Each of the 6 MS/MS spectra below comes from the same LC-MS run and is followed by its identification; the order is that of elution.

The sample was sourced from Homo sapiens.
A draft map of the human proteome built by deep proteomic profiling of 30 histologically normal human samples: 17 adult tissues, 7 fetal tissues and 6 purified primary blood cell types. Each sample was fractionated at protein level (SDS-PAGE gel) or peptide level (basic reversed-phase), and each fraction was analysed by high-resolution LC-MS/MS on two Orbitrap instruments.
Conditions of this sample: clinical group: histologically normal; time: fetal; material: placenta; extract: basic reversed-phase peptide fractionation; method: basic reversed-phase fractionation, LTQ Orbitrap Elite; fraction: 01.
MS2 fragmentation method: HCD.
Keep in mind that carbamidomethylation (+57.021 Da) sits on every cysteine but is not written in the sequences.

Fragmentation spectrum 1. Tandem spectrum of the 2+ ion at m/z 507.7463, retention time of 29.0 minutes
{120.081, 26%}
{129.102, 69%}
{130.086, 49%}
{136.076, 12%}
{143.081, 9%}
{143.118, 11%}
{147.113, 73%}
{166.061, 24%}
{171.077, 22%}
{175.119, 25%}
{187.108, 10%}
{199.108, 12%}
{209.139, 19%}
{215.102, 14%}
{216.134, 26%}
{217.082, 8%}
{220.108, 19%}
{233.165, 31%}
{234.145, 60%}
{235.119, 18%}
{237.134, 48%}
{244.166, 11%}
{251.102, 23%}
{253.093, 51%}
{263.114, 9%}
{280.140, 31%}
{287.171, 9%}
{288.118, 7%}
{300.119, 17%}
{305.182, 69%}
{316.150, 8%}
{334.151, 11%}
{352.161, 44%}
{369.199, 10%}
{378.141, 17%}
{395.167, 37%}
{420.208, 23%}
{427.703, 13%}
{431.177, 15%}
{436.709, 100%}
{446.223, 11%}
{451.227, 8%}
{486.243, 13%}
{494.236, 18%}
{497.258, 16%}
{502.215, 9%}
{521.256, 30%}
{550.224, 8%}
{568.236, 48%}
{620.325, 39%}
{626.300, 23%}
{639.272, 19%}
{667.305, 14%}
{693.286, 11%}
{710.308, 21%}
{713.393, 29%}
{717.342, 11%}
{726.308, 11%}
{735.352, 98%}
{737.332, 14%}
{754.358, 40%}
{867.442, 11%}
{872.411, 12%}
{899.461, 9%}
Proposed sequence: [Carbamyl]-VHDVTDASK (secure, 99%)
Protein match: Filamin-A (FLNA, P21333); Protein positions: 1442-1450
Peak labels: 147.113 = y1, 234.145 = y2, 305.182 = y3, 420.208 = y4, 521.256 = y5, 620.325 = y6, 735.352 = y7, 872.411 = y8, 436.709 = y8²⁺, 143.081 = b1, 280.140 = b2, 395.167 = b3, 494.236 = b4, 710.308 = b6, 129.102 = y1-H2O, 130.086 = y1-NH3, 216.134 = y2-H2O, 287.171 = y3-H2O, 717.342 = y7-H2O, 427.703 = y8-H2O²⁺, 187.108 = DV-CO internal, 215.102 = DV internal, 217.082 = TD internal, 253.093 = HD internal, 288.118 = TDA internal, 316.150 = DVT internal, 352.161 = HDV internal, 431.177 = DVTD internal

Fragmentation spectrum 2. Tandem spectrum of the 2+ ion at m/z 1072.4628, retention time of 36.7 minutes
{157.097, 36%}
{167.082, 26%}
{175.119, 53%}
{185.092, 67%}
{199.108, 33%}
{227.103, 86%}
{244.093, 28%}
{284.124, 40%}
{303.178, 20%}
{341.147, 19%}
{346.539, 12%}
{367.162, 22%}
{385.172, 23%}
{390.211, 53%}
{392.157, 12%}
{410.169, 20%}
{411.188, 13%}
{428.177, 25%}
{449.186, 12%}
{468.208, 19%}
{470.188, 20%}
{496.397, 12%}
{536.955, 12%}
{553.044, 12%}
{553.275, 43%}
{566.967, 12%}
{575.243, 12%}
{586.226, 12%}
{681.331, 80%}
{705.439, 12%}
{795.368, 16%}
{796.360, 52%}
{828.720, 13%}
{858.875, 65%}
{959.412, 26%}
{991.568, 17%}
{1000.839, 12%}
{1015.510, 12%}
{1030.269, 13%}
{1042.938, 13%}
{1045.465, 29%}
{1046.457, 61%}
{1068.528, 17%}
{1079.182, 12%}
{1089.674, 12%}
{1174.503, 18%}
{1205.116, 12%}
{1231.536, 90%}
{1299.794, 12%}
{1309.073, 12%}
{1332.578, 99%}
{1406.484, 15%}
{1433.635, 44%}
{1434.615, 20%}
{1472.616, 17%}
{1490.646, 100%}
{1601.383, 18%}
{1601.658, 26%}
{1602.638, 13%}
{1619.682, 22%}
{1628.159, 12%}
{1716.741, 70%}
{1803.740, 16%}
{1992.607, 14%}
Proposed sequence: GGEPSPEGTTGQSYN[Deamidated]QYSQR (probable, 95%)
Protein match: Fibronectin (FN1, P02751); Protein positions: 2428-2447
Peak labels: 175.119 = y1, 303.178 = y2, 390.211 = y3, 553.275 = y4, 681.331 = y5, 796.360 = y6, 959.412 = y7, 1046.457 = y8, 1174.503 = y9, 1231.536 = y10, 1332.578 = y11, 1433.635 = y12, 1490.646 = y13, 1619.682 = y14, 1716.741 = y15, 858.875 = y15²⁺, 244.093 = b3, 341.147 = b4, 428.177 = b5, 1472.616 = y13-H2O, 1601.658 = y14-H2O, 1602.638 = y14-NH3, 410.169 = b5-H2O, 157.097 = PS-CO internal, 167.082 = PS-H2O internal, 185.092 = PS internal, 199.108 = EP-CO internal, 227.103 = EP internal, 284.124 = GEP internal, 385.172 = PEGT internal, 411.188 = EPSP internal, 468.208 = PSPEG internal

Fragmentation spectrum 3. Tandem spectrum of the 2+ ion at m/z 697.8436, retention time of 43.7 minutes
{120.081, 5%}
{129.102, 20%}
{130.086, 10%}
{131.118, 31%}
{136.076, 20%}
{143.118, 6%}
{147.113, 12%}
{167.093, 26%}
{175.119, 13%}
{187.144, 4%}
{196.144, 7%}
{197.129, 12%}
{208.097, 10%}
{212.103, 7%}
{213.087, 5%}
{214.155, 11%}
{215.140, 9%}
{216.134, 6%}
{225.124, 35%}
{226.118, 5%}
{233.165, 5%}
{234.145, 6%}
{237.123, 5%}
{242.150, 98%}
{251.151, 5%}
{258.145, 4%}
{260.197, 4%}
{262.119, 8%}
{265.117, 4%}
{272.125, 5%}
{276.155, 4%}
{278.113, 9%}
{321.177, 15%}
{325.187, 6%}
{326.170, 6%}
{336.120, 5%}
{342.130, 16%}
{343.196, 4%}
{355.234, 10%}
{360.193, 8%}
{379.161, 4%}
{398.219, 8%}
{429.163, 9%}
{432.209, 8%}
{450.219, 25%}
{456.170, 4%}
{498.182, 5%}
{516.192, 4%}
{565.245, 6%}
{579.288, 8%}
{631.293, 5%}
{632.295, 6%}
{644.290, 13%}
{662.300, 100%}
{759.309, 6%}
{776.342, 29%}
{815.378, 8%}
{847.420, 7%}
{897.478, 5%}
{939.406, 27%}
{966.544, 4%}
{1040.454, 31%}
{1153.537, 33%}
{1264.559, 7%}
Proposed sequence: IQLTYNPDESSK (secure, 99%)
Protein match: Fibrinogen gamma chain (FGG, P02679); Protein positions: 90-101
Peak labels: 147.113 = y1, 234.145 = y2, 321.177 = y3, 450.219 = y4, 565.245 = y5, 662.300 = y6, 776.342 = y7, 939.406 = y8, 1040.454 = y9, 1153.537 = y10, 242.150 = b2, 355.234 = b3, 129.102 = y1-H2O, 130.086 = y1-NH3, 216.134 = y2-H2O, 432.209 = y4-H2O, 644.290 = y6-H2O, 759.309 = y7-NH3, 1264.559 = y11-NH3, 632.295 = y11-H2O²⁺, 225.124 = b2-NH3, 214.155 = a2, 187.144 = LT-CO internal, 197.129 = LT-H2O internal, 212.103 = NP internal, 213.087 = PD internal, 215.140 = LT internal, 237.123 = TY-CO internal, 265.117 = TY internal, 278.113 = YN internal, 325.187 = QLT-H2O internal, 342.130 = PDE internal, 343.196 = QLT internal, 379.161 = TYN internal, 429.163 = PDES internal, 456.170 = NPDE internal, 516.192 = PDESS internal, 136.076 = Imm-Y

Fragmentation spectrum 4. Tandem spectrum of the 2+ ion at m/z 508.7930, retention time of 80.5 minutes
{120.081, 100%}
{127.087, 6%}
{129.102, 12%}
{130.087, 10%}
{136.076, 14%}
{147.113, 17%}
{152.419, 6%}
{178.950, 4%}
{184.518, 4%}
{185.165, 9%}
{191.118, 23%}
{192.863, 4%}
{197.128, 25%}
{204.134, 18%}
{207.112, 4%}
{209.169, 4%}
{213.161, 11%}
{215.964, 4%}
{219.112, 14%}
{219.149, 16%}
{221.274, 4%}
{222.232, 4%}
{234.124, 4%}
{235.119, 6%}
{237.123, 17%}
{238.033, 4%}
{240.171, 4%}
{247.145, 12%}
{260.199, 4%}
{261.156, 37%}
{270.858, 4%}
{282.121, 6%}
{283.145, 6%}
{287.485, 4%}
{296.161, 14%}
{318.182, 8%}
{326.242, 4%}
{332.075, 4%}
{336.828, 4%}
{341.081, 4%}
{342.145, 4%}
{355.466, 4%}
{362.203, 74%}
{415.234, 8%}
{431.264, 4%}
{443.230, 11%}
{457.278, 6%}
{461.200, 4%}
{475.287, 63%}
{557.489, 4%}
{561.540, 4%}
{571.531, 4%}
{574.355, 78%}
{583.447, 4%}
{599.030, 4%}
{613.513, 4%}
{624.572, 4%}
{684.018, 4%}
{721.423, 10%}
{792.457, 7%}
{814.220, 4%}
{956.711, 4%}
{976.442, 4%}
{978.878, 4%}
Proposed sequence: [Gln->pyro-Glu]-QIAFVITGGK (secure, 99%)
Protein match: Collagen alpha-3(VI) chain (COL6A3, P12111); Protein positions: 1745-1754
Peak labels: 147.113 = y1, 204.134 = y2, 261.156 = y3, 362.203 = y4, 475.287 = y5, 574.355 = y6, 721.423 = y7, 792.457 = y8, 296.161 = b3, 443.230 = b4, 129.102 = y1-H2O, 130.087 = y1-NH3, 457.278 = y5-H2O, 207.112 = b2-H2O, 197.128 = a2, 415.234 = a4, 185.165 = VI-CO internal, 191.118 = AF-CO internal, 213.161 = VI internal, 219.112 = AF internal, 219.149 = FV-CO internal, 247.145 = FV internal, 318.182 = AFV internal, 431.264 = IAFV internal, 120.081 = Imm-F

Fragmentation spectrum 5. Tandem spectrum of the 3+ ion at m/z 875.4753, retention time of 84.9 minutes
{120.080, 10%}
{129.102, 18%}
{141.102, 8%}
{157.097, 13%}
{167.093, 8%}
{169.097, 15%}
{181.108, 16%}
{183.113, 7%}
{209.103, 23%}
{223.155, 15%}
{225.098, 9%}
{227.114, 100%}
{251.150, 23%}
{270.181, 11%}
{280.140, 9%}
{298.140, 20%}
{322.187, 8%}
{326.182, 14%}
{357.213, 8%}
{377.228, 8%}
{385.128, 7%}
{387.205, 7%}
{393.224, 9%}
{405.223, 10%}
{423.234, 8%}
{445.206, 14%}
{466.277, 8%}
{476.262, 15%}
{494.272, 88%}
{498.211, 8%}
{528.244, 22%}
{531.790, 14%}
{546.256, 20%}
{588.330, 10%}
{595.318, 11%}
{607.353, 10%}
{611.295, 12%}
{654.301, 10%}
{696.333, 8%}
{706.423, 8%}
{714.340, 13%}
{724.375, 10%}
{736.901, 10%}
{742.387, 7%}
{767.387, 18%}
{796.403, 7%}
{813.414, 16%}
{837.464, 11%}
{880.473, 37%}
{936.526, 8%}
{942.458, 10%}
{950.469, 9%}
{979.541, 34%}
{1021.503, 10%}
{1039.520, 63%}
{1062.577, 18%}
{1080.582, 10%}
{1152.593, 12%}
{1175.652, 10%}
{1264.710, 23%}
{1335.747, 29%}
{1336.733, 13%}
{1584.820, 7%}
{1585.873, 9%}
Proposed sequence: [Carbamyl]-LLSHCLLVTLAAHLPAEFTPAVHA (secure, 99%)
Protein match: Hemoglobin subunit alpha (HBA1, P69905); Protein positions: 101-124
Peak labels: 227.114 = y2, 326.182 = y3, 595.318 = y6, 742.387 = y7, 942.458 = y9, 1039.520 = y10, 1152.593 = y11, 157.097 = b1, 270.181 = b2, 357.213 = b3, 494.272 = b4, 654.301 = b5, 767.387 = b6, 880.473 = b7, 979.541 = b8, 1080.582 = b9, 1264.710 = b11, 1335.747 = b12, 736.901 = b13²⁺, 1585.873 = b14, 209.103 = y2-H2O, 724.375 = y7-H2O, 1021.503 = y10-H2O, 476.262 = b4-H2O, 1062.577 = b9-H2O, 531.790 = b9-H2O²⁺, 1175.652 = b10-H2O, 588.330 = b10-H2O²⁺, 129.102 = a1, 466.277 = a4, 141.102 = PA-CO internal, 169.097 = PA internal, 223.155 = HL-CO internal, 225.098 = SH internal, 251.150 = HL internal, 280.140 = AAH internal, 298.140 = PAE internal, 322.187 = AHL internal, 385.128 = SHC internal, 387.205 = CLL internal, 393.224 = LAAH internal, 405.223 = PAVH internal, 445.206 = PAEF internal, 498.211 = LSHC internal, 546.256 = PAEFT internal, 120.080 = Imm-F

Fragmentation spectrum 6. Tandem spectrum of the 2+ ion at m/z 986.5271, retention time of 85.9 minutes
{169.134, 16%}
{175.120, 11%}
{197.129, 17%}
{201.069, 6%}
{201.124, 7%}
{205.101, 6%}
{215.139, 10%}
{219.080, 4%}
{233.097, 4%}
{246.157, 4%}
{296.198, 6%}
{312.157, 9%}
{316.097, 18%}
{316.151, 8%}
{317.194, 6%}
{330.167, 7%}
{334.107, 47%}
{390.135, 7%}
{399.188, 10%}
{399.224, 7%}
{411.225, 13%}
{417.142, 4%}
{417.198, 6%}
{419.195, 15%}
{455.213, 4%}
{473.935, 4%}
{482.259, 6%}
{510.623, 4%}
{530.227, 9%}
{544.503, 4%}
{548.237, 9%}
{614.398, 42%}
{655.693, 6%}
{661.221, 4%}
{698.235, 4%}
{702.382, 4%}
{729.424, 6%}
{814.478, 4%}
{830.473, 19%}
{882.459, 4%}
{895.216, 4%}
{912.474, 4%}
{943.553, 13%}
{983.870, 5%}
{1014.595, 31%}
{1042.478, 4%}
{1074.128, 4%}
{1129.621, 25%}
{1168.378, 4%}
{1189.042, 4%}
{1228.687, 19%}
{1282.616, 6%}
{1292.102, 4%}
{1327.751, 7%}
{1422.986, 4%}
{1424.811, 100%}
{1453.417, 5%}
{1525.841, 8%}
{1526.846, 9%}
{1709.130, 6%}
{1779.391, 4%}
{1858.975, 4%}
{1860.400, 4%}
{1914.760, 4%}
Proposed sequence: MSDLTPVVDAITDALLAAR (secure, 99%)
Protein match: 11-beta-hydroxysteroid dehydrogenase type 2 (HSD11B2, P80365); Protein positions: 315-333
Peak labels: 175.120 = y1, 246.157 = y2, 317.194 = y3, 614.398 = y6, 729.424 = y7, 830.473 = y8, 943.553 = y9, 1014.595 = y10, 1129.621 = y11, 1228.687 = y12, 1327.751 = y13, 1424.811 = y14, 1525.841 = y15, 219.080 = b2, 334.107 = b3, 548.237 = b5, 201.069 = b2-H2O, 316.097 = b3-H2O, 530.227 = b5-H2O, 169.134 = PV-CO internal, 197.129 = PV internal, 215.139 = LT internal, 296.198 = PVV internal, 312.157 = DLT-H2O internal, 316.151 = SDL internal, 330.167 = DLT internal, 399.224 = VDAI internal, 411.225 = PVVD internal, 417.198 = SDLT internal, 482.259 = PVVDA internal, 1526.846 = y15 isotope